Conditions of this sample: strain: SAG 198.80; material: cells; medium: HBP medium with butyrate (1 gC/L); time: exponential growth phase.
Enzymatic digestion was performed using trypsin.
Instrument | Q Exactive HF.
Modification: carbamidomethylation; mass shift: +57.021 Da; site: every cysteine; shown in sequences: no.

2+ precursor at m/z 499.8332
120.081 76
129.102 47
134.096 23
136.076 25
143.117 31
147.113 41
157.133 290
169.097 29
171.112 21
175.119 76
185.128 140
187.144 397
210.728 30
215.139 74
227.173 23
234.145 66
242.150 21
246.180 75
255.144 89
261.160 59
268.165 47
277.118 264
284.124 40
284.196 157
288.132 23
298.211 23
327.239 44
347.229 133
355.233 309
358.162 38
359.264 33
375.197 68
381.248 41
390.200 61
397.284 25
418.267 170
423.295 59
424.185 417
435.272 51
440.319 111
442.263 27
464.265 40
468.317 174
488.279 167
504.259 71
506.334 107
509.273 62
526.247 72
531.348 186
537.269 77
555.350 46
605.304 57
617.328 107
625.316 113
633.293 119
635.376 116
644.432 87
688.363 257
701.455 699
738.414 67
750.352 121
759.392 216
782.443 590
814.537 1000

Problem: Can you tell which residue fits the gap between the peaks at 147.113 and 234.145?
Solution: Measured gap 87.032 versus residue mass 87.032: a match to serine (S).

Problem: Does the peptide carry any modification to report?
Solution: No.

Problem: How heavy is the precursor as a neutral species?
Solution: A neutral mass of 997.652 Da follows from (m/z − 1.00728) × 2.

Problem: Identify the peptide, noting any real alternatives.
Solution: AILGLLALSK
ID confidence: almost certain, 99%
Not ruled out: -

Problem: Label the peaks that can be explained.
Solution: 814.537 -> y8 | 701.455 -> y7 | 355.233 -> b4 | 157.133 -> a2 | 531.348 -> y5 | 468.317 -> b5 | 418.267 -> y4 | 284.196 -> ILG internal | 185.128 -> b2 | 347.229 -> y3 | 440.319 -> a5 | 644.432 -> y6 | 234.145 -> y2 | 129.102 -> y1-H2O | 327.239 -> a4 | 147.113 -> y1 | 298.211 -> b3
Apparently also in the isolation window: LEDPAVLAAELAER [z=3] - 175.119 -> y1 | 358.162 -> b3 | 375.197 -> y3 | 488.279 -> y4 | 526.247 -> b5 | 617.328 -> y5 | 625.316 -> b6 | 688.363 -> y6